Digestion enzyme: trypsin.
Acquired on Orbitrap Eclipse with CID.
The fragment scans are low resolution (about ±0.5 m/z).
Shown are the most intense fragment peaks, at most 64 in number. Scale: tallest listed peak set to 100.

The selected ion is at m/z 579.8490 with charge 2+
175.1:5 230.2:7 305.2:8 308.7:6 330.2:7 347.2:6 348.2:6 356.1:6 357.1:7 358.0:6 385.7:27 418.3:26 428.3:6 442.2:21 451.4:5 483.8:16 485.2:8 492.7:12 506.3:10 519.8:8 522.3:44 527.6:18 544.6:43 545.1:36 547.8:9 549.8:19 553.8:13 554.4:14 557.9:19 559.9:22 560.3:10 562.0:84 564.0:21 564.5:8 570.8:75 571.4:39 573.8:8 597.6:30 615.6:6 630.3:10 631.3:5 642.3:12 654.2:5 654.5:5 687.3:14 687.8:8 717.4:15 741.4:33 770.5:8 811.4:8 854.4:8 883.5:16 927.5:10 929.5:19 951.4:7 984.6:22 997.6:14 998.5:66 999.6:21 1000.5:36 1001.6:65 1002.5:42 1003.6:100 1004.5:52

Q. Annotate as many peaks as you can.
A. 175.1 y(1); 385.7 b(4)²⁺; 418.3 b(1); 570.8 precursor-H2O²⁺; 642.3 b(3); 654.5 y(5); 741.4 y(6); 770.5 b(4); 883.5 b(5); 984.6 b(6)

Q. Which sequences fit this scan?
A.
* [TMTpro]-LSHQITR, 95%

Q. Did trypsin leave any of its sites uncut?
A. None.